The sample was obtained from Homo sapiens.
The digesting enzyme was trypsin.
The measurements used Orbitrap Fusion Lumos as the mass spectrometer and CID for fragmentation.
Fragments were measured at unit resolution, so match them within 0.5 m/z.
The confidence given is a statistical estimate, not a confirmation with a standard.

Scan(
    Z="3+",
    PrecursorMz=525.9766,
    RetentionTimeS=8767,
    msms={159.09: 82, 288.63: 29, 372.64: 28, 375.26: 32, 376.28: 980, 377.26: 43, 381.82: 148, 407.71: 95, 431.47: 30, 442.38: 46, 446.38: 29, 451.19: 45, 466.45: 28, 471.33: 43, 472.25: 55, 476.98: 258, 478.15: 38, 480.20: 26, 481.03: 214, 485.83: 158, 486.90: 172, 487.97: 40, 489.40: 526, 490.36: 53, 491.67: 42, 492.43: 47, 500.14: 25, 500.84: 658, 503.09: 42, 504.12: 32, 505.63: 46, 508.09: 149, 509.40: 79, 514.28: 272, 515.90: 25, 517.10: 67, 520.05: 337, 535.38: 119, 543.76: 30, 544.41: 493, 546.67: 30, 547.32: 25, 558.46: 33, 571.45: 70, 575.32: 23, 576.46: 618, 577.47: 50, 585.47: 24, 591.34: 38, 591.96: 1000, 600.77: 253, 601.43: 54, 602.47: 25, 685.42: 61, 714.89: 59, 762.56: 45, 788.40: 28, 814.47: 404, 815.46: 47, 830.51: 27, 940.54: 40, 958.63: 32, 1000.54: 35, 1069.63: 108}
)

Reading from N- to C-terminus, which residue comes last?
It is lysine (K).

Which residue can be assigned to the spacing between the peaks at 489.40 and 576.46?
Gap 87.06: serine (S), residue mass 87.03.

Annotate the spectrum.
376.28 y1 +K(tmt)
489.40 y2 +L
576.46 y3 +S
762.56 y4 +W
381.82 y4++
446.38 y5++ +E
472.25 b2 +(tmt)-EL
571.45 b3 +V
685.42 b4 +N
814.47 b5 +E
407.71 b5++
1000.54 b6 +W
500.84 b6++
544.41 b7++ +S
471.33 y2-H2O
558.46 y3-H2O
1069.63 b7-H2O
535.38 b7-H2O++
591.96 b8-H2O++
520.05 p-H2O+++
159.09 imm(W)
377.26 y1 iso1
490.36 y2 iso1
577.47 y3 iso1
815.46 b5 iso1

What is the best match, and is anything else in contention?
#1 (tmt)-ELVNEWSLK(tmt) | 0.99